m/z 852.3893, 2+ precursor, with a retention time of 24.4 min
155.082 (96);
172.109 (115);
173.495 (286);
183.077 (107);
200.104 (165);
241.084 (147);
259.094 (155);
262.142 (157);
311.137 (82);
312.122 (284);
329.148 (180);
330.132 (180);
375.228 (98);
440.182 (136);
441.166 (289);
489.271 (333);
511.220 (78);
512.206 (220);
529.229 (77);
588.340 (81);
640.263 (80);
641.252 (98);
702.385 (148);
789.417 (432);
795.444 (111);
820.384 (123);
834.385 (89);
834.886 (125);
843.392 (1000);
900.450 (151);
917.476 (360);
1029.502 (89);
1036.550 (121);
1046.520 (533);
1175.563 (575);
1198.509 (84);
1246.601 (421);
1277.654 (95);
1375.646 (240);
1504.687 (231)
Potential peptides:
1) QAEEAEEQSNVNLS(+27.99)K (probable, 90%)
Modified residues: formylation on S14 | Formula: C68H110N20O31 | Intensity explained: 87% | Backbone bonds with an ion: 12 of 14 | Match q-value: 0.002 | Measured neutral mass: 1702.764 Da
What each peak is: 843.39 [p-H2O++], 1175.56 [y10], 1046.52 [y9], 789.42 [y7], 1246.60 [y11], 917.48 [y8], 489.27 [y4], 441.17 [b4-NH3], 312.12 [b3-NH3], 1375.65 [y12], 1504.69 [y13], 512.21 [b5-NH3], 330.13 [int(AEE)], 329.15 [b3], 200.10 [b2], 262.14 [y2], 259.09 [int(EE)], 900.45 [y8-NH3], 702.39 [y6], 241.08 [int(EE-H2O)], 440.18 [b4-H2O], 172.11 [a2], 183.08 [b2-NH3], 641.25 [b6-NH3], 375.23 [y3], 1029.50 [y9-NH3], 311.14 [b3-H2O], 588.34 [y5], 640.26 [b6-H2O], 511.22 [b5-H2O], 529.23 [b5]

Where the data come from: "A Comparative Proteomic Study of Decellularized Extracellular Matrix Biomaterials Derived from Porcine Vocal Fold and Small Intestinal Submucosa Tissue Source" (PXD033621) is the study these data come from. The sample originates from Sus scrofa. The sample was digested using trypsin. Data were collected on Orbitrap Fusion.